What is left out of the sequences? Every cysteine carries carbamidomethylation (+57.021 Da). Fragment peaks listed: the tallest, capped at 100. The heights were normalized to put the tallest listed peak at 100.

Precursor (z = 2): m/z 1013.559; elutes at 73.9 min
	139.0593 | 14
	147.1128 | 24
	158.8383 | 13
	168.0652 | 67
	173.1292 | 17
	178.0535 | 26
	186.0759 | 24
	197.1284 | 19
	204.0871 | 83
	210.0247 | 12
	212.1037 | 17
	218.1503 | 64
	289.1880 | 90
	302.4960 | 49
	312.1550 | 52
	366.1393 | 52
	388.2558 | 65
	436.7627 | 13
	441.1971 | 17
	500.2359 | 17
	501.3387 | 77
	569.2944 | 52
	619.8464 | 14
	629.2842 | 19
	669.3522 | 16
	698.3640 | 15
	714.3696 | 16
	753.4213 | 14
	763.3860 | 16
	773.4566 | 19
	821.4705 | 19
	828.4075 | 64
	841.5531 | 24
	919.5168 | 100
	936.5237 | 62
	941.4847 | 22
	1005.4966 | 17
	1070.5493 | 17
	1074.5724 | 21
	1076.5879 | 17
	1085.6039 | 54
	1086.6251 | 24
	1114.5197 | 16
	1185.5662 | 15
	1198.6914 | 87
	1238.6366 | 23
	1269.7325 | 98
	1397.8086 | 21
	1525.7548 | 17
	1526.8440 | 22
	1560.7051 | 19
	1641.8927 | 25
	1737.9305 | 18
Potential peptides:
* TSPVDEKALQ[Deamidated]DQLVLVAAK (confidence 98%)
Modified residues: deamidation on Q10 | Elemental formula: C89H152N22O31 | Theoretical neutral mass: 2025.0994 Da | Bond coverage: 14 of 18 | From protein: Angiotensinogen (AGT, P01019) | Protein positions: 67-85 | Precursor neutral mass: 2025.103 Da | Residues the ladder does not order: T1-S2, P3-V4, Q12-V14
Peaks accounted for:
147.1128 → y1
218.1503 → y2
289.1880 → y3
388.2558 → y4
501.3387 → y5
841.5531 → y8
1085.6039 → y10
1198.6914 → y11
1269.7325 → y12
1397.8086 → y13
1641.8927 → y15
821.4705 → y15(2+)
919.5168 → y17(2+)
500.2359 → b5
629.2842 → b6
828.4075 → b8
941.4847 → b9
1070.5493 → b10
1185.5662 → b11
1525.7548 → b14
763.3860 → b14(2+)
1737.9305 → b16
197.1284 → internal PV
312.1550 → internal PVD
441.1971 → internal PVDE
569.2944 → internal PVDEK

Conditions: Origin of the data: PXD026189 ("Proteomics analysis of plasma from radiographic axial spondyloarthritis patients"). Sample from Homo sapiens. Plasma depleted of six abundant proteins (Hu6 affinity cartridge), short SDS-PAGE migration, single band excised, trypsin digestion, label-free LC-MS/MS on Q Exactive HF. Experimental condition: material: depleted plasma; treatment: adalimumab; clinical group: axial spondyloarthritis, responder. The enzyme used for digestion was trypsin. Source instrument: Q Exactive HF.